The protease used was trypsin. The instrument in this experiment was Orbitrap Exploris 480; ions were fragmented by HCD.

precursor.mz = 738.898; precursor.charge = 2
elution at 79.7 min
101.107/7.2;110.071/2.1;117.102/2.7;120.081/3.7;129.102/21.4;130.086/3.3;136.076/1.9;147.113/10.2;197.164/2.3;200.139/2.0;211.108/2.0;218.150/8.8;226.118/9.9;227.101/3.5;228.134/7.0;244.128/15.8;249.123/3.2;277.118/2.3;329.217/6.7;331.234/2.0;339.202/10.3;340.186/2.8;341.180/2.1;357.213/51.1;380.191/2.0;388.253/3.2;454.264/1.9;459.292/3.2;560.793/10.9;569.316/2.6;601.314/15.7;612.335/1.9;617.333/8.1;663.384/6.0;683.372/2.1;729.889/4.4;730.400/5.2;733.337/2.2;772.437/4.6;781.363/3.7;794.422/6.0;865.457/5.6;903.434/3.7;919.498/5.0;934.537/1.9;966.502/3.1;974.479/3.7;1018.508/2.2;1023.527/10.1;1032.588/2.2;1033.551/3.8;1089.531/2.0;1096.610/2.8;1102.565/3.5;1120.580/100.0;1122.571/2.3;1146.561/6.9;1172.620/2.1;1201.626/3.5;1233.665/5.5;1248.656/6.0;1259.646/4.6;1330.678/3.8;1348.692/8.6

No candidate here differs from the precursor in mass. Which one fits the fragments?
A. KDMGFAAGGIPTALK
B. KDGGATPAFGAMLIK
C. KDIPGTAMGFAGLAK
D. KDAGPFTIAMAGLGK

C: KDIPGTAMGFAGLAK. b and y ions matched: 8 for A, 6 for B, 25 for C and 6 for D.

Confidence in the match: 0.99
Assigned peaks:
y12 1120.58
b3 357.21
y1-H2O 129.10
b2 244.13
y12(2+) 560.79
b3-H2O 339.20
y1 147.11
y11 1023.53
b2-H2O 226.12
y2 218.15
y14 1348.69
y13(2+) 617.33
a1 101.11
b12 1146.56
a3 329.22
y8 794.42
y7 663.38
y9 865.46
y13 1233.67
b13 1259.65
parent-H2O(2+) 729.89
b14 1330.68
imm F 120.08
b2-NH3 227.10
y12-H2O 1102.57
y1-NH3 130.09
y5 459.29
y4 388.25
y10 966.50
b3-NH3 340.19
b10 1018.51
b7 683.37
y3 331.23
b11 1089.53
y2-H2O 200.14
b6 612.34
b4 454.26